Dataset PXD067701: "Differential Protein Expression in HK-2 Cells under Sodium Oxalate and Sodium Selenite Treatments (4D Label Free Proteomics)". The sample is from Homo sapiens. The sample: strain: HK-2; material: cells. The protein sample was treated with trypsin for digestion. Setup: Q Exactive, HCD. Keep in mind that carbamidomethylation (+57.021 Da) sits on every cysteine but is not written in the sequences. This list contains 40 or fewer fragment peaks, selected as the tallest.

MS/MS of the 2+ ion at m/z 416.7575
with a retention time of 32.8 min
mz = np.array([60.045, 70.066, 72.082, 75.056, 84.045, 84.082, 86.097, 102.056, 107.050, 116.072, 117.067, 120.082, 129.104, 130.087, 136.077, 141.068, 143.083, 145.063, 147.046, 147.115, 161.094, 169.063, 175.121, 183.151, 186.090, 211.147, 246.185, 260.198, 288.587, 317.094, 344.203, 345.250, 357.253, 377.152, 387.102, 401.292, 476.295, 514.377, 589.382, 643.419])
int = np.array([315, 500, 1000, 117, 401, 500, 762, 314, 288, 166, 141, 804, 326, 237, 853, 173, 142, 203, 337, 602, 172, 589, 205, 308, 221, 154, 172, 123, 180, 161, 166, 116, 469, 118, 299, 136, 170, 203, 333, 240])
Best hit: SGVLMVVK
Confidence: 0.99
Not ruled out: none close
Theoretical neutral mass: 831.4888 Da; Mass error: +14.0 ppm; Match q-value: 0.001; Source protein: COX assembly mitochondrial protein homolog (CMC1, Q7Z7K0); Residues whose order the peaks leave open: S1-G2
Peak annotations: y1 at 147.115, y2 at 246.185, y3 at 345.250, y4 at 476.295, y5 at 589.382, b2 at 145.063, y1-H2O at 129.104, y1-NH3 at 130.087, a1 at 60.045, a2 at 117.067, VLM internal at 344.203, imm. V at 72.082, imm. K-NH3 at 84.082, imm. L/I at 86.097